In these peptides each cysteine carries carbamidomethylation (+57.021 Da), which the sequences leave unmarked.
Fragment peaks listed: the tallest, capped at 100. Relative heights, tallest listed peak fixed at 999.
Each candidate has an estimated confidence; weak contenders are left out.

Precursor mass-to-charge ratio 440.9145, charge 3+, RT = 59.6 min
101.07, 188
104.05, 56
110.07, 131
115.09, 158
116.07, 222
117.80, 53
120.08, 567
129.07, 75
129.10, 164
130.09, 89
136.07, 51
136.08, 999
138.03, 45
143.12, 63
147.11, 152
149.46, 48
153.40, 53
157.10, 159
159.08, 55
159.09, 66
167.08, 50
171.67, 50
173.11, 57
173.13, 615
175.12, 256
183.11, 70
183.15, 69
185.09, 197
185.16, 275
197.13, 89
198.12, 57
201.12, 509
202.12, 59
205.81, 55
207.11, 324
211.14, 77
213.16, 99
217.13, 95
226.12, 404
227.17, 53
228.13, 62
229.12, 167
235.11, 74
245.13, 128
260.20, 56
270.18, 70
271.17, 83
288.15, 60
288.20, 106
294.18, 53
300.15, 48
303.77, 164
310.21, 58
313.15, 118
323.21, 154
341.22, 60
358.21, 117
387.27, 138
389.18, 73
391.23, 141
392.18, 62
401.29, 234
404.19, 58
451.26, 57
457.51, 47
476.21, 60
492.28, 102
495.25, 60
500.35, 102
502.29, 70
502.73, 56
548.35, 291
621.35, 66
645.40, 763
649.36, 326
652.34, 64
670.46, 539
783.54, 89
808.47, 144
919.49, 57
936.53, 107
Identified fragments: 101.07 -> Q immonium, 120.08 -> F immonium, 136.08 -> Y immonium, 157.10 -> internal SP-CO, 167.08 -> internal SP-H2O, 173.13 -> a2, 175.12 -> y1, 183.11 -> b2-H2O, 185.09 -> internal SP, 198.12 -> internal PQ-CO, 201.12 -> b2, 217.13 -> internal PF-CO, 226.12 -> internal PQ, 227.17 -> internal LL, 245.13 -> internal PF, 271.17 -> y2-NH3, 288.15 -> b3, 288.20 -> y2, 313.15 -> internal SPQ, 323.21 -> y5^2+, 358.21 -> internal PFL, 389.18 -> internal PQY, 401.29 -> y3, 476.21 -> internal SPQY, 495.25 -> b5-H2O, 548.35 -> y4, 645.40 -> y5, 808.47 -> y6, 919.49 -> y7-NH3, 936.53 -> y7
Match: SISPQYPFLLR
Assignment confidence: high
Modifications: none
Cleavages seen: 9 of 10
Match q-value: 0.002
Protein match: chitinase (LOC116307000, A0A6P8J0J2)
Position in protein: 92-102
Neutral mass: 1319.722 Da
Looks chimeric with: VLGLVLLR/2 at m/z 441.81, with 213.16 -> b2, 270.18 -> b3, 500.35 -> y4, 670.46 -> y6, 783.54 -> y7

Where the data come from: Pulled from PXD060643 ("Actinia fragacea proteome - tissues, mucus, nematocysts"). The biological source of the sample is Actinia fragacea. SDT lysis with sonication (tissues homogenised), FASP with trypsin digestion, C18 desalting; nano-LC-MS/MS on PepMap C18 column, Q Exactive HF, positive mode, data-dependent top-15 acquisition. Sample details: extract: SDT buffer protein extract, trypsin digest. Enzyme: trypsin. Precursors were fragmented using HCD; instrument: Q Exactive HF.